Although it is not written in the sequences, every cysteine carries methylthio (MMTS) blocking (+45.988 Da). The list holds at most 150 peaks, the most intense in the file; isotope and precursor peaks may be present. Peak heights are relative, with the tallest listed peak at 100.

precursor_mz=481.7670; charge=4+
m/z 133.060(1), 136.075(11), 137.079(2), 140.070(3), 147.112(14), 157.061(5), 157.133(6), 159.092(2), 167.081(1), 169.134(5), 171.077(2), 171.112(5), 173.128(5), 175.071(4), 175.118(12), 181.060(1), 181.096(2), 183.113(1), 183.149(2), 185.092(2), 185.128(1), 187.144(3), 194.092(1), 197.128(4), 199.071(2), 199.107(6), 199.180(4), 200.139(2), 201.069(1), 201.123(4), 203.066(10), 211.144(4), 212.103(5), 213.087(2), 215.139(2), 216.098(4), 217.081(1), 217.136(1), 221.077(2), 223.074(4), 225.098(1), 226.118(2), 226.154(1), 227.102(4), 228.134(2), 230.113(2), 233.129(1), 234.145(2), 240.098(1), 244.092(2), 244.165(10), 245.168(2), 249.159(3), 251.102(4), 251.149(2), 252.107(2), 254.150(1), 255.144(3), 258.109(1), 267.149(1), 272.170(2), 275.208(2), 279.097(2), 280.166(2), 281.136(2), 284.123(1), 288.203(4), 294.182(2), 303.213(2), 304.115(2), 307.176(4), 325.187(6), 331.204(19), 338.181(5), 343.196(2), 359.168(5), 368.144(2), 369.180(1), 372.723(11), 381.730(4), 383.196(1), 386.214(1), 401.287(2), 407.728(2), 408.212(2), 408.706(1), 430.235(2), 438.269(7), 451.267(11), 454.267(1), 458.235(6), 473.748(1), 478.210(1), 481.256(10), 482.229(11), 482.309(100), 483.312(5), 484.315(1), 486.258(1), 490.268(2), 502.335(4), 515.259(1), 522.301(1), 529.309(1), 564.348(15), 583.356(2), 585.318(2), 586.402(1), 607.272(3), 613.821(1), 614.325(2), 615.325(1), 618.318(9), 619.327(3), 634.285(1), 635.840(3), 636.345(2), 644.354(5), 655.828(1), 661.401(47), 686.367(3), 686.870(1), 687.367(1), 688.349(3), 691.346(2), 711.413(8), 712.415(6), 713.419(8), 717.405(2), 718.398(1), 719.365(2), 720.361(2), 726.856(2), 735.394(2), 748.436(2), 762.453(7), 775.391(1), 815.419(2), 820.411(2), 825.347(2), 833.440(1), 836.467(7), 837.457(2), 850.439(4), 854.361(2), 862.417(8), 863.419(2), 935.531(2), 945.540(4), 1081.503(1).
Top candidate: QTLLPTTSHSQDINLKK, 90%
PTMs: none
Elemental formula: C83H142N24O28
Monoisotopic mass: 1923.0425 Da
Mass error: -1.9 ppm
Intensity explained: 11%
Backbone bonds with an ion: 9 of 16
Observed mass: 1923.039 Da
Stretches of unproven order: Q1-T2, L4-P5, S8-H9, S10-I13, N14-L15
Marked peaks:
mz,ion
147.112,y1
212.103,b2-18
213.087,b2-17
230.113,b2
275.208,y2
325.187,b3-18
343.196,b3
438.269,b4-18
490.268,b9^2
502.335,y4
585.318,y10^2
635.840,y11^2
636.345,y11^2 M+1
686.367,y12^2
686.870,y12^2 M+1
687.367,y12^2 M+2
713.419,y6-17
945.540,y8

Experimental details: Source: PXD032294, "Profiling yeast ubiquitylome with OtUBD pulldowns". organism=Saccharomyces cerevisiae. Recorded for this sample: material: whole cell lysate, affinity pulldown eluate; medium: YPD; time: mid-exponential phase. The protein sample was treated with trypsin for digestion. The data come from Q Exactive.